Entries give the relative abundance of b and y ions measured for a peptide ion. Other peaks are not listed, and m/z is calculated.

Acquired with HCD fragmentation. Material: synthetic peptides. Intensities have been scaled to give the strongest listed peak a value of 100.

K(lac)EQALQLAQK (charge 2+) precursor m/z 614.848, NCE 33
ion at 147.113, 43 = y1
ion at 275.171, 30 = y2
ion at 294.179, 2 = y5²⁺
ion at 321.676, 2 = b5²⁺
ion at 330.166, 85 = b2
ion at 346.208, 60 = y3
ion at 385.706, 3 = b6²⁺
ion at 458.225, 53 = b3
ion at 459.293, 56 = y4
ion at 529.262, 26 = b4
ion at 587.351, 33 = y5
ion at 642.346, 13 = b5
ion at 700.435, 55 = y6
ion at 770.404, 20 = b6
ion at 771.472, 80 = y7
ion at 883.488, 27 = b7
ion at 899.531, 100 = y8
ion at 954.525, 3 = b8
ion at 1028.573, 54 = y9

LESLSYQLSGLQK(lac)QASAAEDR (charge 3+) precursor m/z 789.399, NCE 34
ion at 175.119, 14 = y1
ion at 243.134, 8 = b2
ion at 290.146, 6 = y2
ion at 330.166, 18 = b3
ion at 419.188, 3 = y3
ion at 443.250, 2 = b4
ion at 490.226, 5 = y4
ion at 524.257, 59 = y9²⁺
ion at 530.282, 3 = b5
ion at 561.263, 8 = y5
ion at 648.295, 18 = y6
ion at 719.332, 21 = y7
ion at 821.404, 2 = b7
ion at 847.390, 15 = y8
ion at 962.474, 9 = y17²⁺
ion at 1047.506, 100 = y9
ion at 1062.532, 2 = y19²⁺
ion at 1078.542, 2 = b10
ion at 1096.540, 1 = b20²⁺
ion at 1175.565, 5 = y10
ion at 1319.684, 4 = b12
ion at 1345.671, 2 = y12
ion at 1432.703, 2 = y13

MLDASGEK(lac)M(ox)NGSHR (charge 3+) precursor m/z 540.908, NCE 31
ion at 175.119, 53 = y1
ion at 200.109, 6 = y3²⁺
ion at 245.132, 62 = b2
ion at 312.178, 24 = y2
ion at 359.158, 1 = y6²⁺
ion at 360.159, 22 = b3
ion at 399.210, 22 = y3
ion at 452.708, 2 = b8²⁺
ion at 456.231, 35 = y4
ion at 459.217, 26 = y7²⁺
ion at 518.228, 1 = b5
ion at 523.738, 12 = y8²⁺
ion at 552.249, 36 = y9²⁺
ion at 570.274, 44 = y5
ion at 575.249, 1 = b6
ion at 583.247, 6 = b10²⁺
ion at 595.765, 58 = y10²⁺
ion at 611.758, 2 = b11²⁺
ion at 631.283, 52 = y11²⁺
ion at 688.797, 100 = y12²⁺
ion at 717.310, 39 = y6
ion at 745.339, 36 = y13²⁺
ion at 917.426, 25 = y7
ion at 1046.468, 5 = y8
ion at 1103.490, 16 = y9
ion at 1190.522, 5 = y10
ion at 1261.559, 1 = y11

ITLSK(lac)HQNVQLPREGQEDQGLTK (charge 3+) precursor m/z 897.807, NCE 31
ion at 147.113, 26 = y1
ion at 215.139, 43 = b2
ion at 248.160, 41 = y2
ion at 361.245, 7 = y3
ion at 415.255, 12 = b4
ion at 418.266, 18 = y4
ion at 440.748, 1 = b7²⁺
ion at 497.769, 5 = b8²⁺
ion at 546.325, 30 = y5
ion at 611.333, 8 = b10²⁺
ion at 615.371, 4 = b5
ion at 661.352, 7 = y6
ion at 667.875, 7 = b11²⁺
ion at 679.339, 33 = y12²⁺
ion at 735.881, 2 = y13²⁺
ion at 752.430, 29 = b6
ion at 790.394, 1 = y7
ion at 799.910, 10 = y14²⁺
ion at 849.444, 8 = y15²⁺
ion at 906.466, 30 = y16²⁺
ion at 970.495, 23 = y17²⁺
ion at 975.474, 4 = y9
ion at 994.532, 1 = b8
ion at 1016.035, 8 = b17²⁺
ion at 1039.025, 100 = y18²⁺
ion at 1073.548, 19 = b18²⁺
ion at 1137.577, 16 = b19²⁺
ion at 1139.083, 16 = y19²⁺
ion at 1166.088, 21 = b20²⁺
ion at 1182.599, 21 = y20²⁺
ion at 1221.659, 3 = b10
ion at 1222.630, 16 = b21²⁺
ion at 1239.141, 14 = y21²⁺
ion at 1334.743, 15 = b11
ion at 1357.671, 5 = y12
ion at 1697.882, 3 = y15
ion at 1811.925, 2 = y16
ion at 1939.983, 2 = y17

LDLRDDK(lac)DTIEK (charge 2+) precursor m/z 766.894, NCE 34
ion at 147.113, 55 = y1
ion at 229.118, 9 = b2
ion at 276.155, 55 = y2
ion at 389.239, 14 = y3
ion at 464.740, 3 = b7²⁺
ion at 490.287, 28 = y4
ion at 498.303, 6 = b4
ion at 522.254, 16 = b8²⁺
ion at 572.778, 14 = b9²⁺
ion at 605.314, 3 = y5
ion at 613.330, 7 = b5
ion at 652.838, 100 = y10²⁺
ion at 710.352, 4 = y11²⁺
ion at 728.357, 27 = b6
ion at 805.430, 8 = y6
ion at 920.457, 3 = y7
ion at 928.473, 15 = b7
ion at 1035.484, 6 = y8
ion at 1043.500, 69 = b8
ion at 1144.548, 67 = b9
ion at 1257.632, 26 = b10
ion at 1386.675, 31 = b11

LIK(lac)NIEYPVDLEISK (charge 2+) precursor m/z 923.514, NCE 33
ion at 147.113, 14 = y1
ion at 227.175, 15 = b2
ion at 234.145, 24 = y2
ion at 347.229, 21 = y3
ion at 427.292, 47 = b3
ion at 476.271, 25 = y4
ion at 541.334, 23 = b4
ion at 589.356, 29 = y5
ion at 654.419, 8 = b5
ion at 704.383, 23 = y6
ion at 803.451, 5 = y7
ion at 900.504, 100 = y8
ion at 1063.567, 53 = y9
ion at 1192.610, 49 = y10
ion at 1305.694, 21 = y11
ion at 1419.737, 25 = y12
ion at 1619.853, 5 = y13

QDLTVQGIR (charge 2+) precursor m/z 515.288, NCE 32
ion at 175.119, 100 = y1
ion at 244.093, 34 = b2
ion at 286.679, 5 = y5²⁺
ion at 288.203, 15 = y2
ion at 337.203, 3 = y6²⁺
ion at 345.224, 56 = y3
ion at 357.177, 10 = b3
ion at 451.259, 1 = y8²⁺
ion at 458.225, 9 = b4
ion at 473.283, 91 = y4
ion at 572.352, 88 = y5
ion at 673.399, 94 = y6
ion at 786.483, 50 = y7
ion at 901.510, 28 = y8

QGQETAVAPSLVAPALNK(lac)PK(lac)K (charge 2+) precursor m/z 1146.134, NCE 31
ion at 147.113, 2 = y1
ion at 186.087, 8 = b2
ion at 314.146, 12 = b3
ion at 347.229, 1 = y2
ion at 443.188, 14 = b4
ion at 444.282, 33 = y3
ion at 544.236, 5 = b5
ion at 615.273, 22 = b6
ion at 644.398, 10 = y4
ion at 714.342, 24 = b7
ion at 758.441, 5 = y5
ion at 785.379, 34 = b8
ion at 789.467, 2 = y14²⁺
ion at 871.525, 7 = y6
ion at 924.497, 1 = b18²⁺
ion at 942.562, 1 = y7
ion at 969.464, 3 = b10
ion at 1039.615, 52 = y8
ion at 1053.594, 1 = y19²⁺
ion at 1082.548, 1 = b11
ion at 1110.652, 31 = y9
ion at 1181.616, 3 = b12
ion at 1209.720, 17 = y10
ion at 1252.653, 1 = b13
ion at 1322.804, 2 = y11
ion at 1409.836, 1 = y12
ion at 1506.889, 100 = y13
ion at 1533.827, 1 = b16
ion at 1577.926, 54 = y14
ion at 1676.995, 10 = y15
ion at 1748.032, 6 = y16
ion at 1847.986, 1 = b18
ion at 1849.079, 3 = y17
ion at 1978.122, 1 = y18

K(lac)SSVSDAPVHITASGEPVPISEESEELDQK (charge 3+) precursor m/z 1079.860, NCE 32
ion at 138.089, 1 = y2²⁺
ion at 147.113, 4 = y1
ion at 275.171, 12 = y2
ion at 288.155, 22 = b2
ion at 375.187, 12 = b3
ion at 390.198, 10 = y3
ion at 474.256, 6 = b4
ion at 489.225, 1 = y8²⁺
ion at 503.282, 4 = y4
ion at 540.770, 3 = b10²⁺
ion at 561.288, 4 = b5
ion at 597.312, 5 = b11²⁺
ion at 632.325, 6 = y5
ion at 676.315, 8 = b6
ion at 683.354, 3 = b13²⁺
ion at 702.330, 85 = y12²⁺
ion at 726.870, 1 = b14²⁺
ion at 747.352, 1 = b7
ion at 755.381, 3 = b15²⁺
ion at 761.368, 1 = y6
ion at 800.391, 7 = y14²⁺
ion at 819.902, 24 = b16²⁺
ion at 848.400, 9 = y7
ion at 864.912, 1 = y15²⁺
ion at 868.429, 22 = b17²⁺
ion at 917.963, 14 = b18²⁺
ion at 943.473, 1 = b9
ion at 966.489, 1 = b19²⁺
ion at 977.442, 11 = y8
ion at 1079.524, 99 = y20²⁺
ion at 1080.532, 100 = b10
ion at 1106.485, 6 = y9
ion at 1148.053, 3 = y21²⁺
ion at 1193.517, 34 = y10
ion at 1193.616, 5 = b11
ion at 1246.114, 2 = y23²⁺
ion at 1281.632, 2 = y24²⁺
ion at 1294.664, 2 = b12
ion at 1306.601, 4 = y11
ion at 1365.701, 8 = b13
ion at 1382.662, 10 = y26²⁺
ion at 1403.654, 72 = y12
ion at 1432.196, 1 = y27²⁺
ion at 1452.733, 2 = b14
ion at 1502.722, 1 = y13
ion at 1599.775, 16 = y14
ion at 1638.797, 13 = b16
ion at 1785.839, 2 = y16
ion at 1834.918, 12 = b18
ion at 1872.871, 1 = y17

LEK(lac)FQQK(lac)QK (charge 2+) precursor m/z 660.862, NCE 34
ion at 147.113, 21 = y1
ion at 243.134, 21 = b2
ion at 275.171, 16 = y2
ion at 443.250, 47 = b3
ion at 475.287, 45 = y3
ion at 539.798, 11 = y7²⁺
ion at 590.318, 4 = b4
ion at 603.346, 32 = y4
ion at 604.320, 13 = y8²⁺
ion at 731.405, 47 = y5
ion at 846.436, 4 = b6
ion at 878.473, 100 = y6
ion at 1078.589, 57 = y7
ion at 1207.632, 14 = y8

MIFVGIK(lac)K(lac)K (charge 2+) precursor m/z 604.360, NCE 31
ion at 147.113, 35 = y1
ion at 245.132, 75 = b2
ion at 347.229, 25 = y2
ion at 359.229, 1 = y5²⁺
ion at 392.200, 25 = b3
ion at 408.763, 4 = y6²⁺
ion at 431.249, 1 = b7²⁺
ion at 491.269, 4 = b4
ion at 531.307, 2 = b8²⁺
ion at 538.839, 2 = y8²⁺
ion at 547.345, 30 = y3
ion at 660.429, 5 = y4
ion at 717.451, 100 = y5
ion at 816.519, 35 = y6
ion at 861.490, 1 = b7
ion at 963.587, 86 = y7
ion at 1061.606, 1 = b8
ion at 1076.671, 6 = y8

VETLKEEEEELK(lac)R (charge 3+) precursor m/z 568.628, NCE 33
ion at 175.119, 64 = y1
ion at 229.118, 68 = b2
ion at 330.166, 20 = b3
ion at 375.235, 25 = y2
ion at 438.227, 11 = y6²⁺
ion at 443.250, 4 = b4
ion at 488.319, 35 = y3
ion at 502.748, 4 = y7²⁺
ion at 617.362, 35 = y4
ion at 631.317, 100 = y9²⁺
ion at 687.859, 24 = y10²⁺
ion at 738.383, 45 = y11²⁺
ion at 746.404, 42 = y5
ion at 802.904, 22 = y12²⁺
ion at 875.447, 24 = y6
ion at 1004.490, 52 = y7
ion at 1133.532, 77 = y8
ion at 1261.627, 43 = y9
ion at 1374.711, 4 = y10

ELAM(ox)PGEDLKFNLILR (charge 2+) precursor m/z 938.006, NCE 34
ion at 175.119, 100 = y1
ion at 243.134, 54 = b2
ion at 288.203, 39 = y2
ion at 314.171, 9 = b3
ion at 401.287, 13 = y3
ion at 628.414, 25 = y5
ion at 775.482, 49 = y6
ion at 972.434, 12 = b9